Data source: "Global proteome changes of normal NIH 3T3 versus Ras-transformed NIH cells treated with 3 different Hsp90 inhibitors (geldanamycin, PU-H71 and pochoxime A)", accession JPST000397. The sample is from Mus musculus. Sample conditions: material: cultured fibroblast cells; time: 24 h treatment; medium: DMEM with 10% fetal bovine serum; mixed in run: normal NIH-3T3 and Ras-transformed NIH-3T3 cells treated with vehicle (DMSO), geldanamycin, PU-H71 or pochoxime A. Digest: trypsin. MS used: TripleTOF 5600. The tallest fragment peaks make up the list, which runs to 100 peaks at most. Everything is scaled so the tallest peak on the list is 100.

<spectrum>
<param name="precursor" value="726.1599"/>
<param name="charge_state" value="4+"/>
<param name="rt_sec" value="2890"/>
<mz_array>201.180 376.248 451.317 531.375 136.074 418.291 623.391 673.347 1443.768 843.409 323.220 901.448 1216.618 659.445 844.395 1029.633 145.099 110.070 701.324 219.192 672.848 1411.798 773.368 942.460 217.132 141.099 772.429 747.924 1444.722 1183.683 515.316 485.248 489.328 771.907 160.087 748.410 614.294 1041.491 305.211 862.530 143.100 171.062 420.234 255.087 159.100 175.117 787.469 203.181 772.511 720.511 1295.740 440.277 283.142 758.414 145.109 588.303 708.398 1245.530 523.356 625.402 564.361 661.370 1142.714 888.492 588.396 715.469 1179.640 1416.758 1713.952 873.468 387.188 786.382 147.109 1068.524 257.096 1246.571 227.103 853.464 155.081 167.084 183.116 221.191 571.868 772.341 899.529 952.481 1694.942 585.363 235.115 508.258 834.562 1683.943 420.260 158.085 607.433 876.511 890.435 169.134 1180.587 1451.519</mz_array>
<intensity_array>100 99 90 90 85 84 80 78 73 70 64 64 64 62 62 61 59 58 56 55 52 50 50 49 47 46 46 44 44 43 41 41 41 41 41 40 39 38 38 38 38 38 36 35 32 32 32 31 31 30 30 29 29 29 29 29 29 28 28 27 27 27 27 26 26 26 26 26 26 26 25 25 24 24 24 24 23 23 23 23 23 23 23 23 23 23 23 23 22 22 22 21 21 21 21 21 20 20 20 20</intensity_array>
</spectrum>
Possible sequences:
* [+304.2054]-LLPSFVSSENAFYLPPDLRK[+304.2054] (confidence 0.90)
Molecular formula: C122[13C]14H213N31[15N]2O36; Cleavages seen: 8 of 19; Source protein: Collagen alpha-3(VI) chain (Col6a3, E9PWQ3); Position in protein: 2812-2831; Organism: Mus musculus; Neutral mass: 2900.610 Da
Identified fragments:
m/z 136.074: Y immonium
m/z 305.211: whole tag
m/z 418.291: b1
m/z 451.317: y1
m/z 515.316: y6^2
m/z 531.375: b2
m/z 571.868: y7^2
m/z 715.469: b4
m/z 720.511: y3
m/z 862.530: b5
m/z 1029.633: y6
m/z 1142.714: y7